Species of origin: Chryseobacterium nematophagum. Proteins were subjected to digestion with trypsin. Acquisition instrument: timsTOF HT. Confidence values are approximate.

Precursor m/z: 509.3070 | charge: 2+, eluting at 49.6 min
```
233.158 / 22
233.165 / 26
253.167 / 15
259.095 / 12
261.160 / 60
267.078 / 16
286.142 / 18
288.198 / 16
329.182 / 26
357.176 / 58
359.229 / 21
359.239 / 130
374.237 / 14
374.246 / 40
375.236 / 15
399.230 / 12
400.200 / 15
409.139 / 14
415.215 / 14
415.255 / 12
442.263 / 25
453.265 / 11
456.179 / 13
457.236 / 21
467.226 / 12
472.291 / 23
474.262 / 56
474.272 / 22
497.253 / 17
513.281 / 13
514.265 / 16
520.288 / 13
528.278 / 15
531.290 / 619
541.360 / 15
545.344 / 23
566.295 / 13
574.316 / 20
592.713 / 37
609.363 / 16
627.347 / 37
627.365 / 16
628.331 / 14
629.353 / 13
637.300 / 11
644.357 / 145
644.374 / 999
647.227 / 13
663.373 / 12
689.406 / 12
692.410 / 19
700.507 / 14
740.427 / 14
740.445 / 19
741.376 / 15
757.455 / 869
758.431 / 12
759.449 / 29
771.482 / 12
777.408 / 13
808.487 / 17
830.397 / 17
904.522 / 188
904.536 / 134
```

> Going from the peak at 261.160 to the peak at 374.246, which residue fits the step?
Delta = 113.086; match: leucine or isoleucine (L/I) (residue mass 113.084).

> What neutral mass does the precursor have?
1016.599 Da, obtained as 2 × (m/z − 1.00728).

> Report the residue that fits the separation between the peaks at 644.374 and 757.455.
For a gap of 113.081, the match is leucine or isoleucine (L/I), with residue mass 113.084.

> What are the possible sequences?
{"LFIIGDALR": "near certain"}

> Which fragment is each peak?
288.198 → y2
359.239 → y3
474.262 → y4
531.290 → y5
644.374 → y6
757.455 → y7
904.522 → y8
261.160 → b2
374.246 → b3
457.236 → y4-NH3
513.281 → y5-H2O
514.265 → y5-NH3
627.347 → y6-NH3
740.427 → y7-NH3
233.165 → a2
357.176 → IGDA internal

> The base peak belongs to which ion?
m/z 644.374, ion y6, the last 6 residues (IGDALR), charge 1+.

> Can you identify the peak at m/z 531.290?
The signal at m/z 531.290 corresponds to y5, namely the last 5 residues (GDALR), charge 1+.

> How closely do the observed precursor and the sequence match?
The error is -2.4 ppm relative to the theoretical m/z of 509.3082.

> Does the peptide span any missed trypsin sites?
The peptide contains none.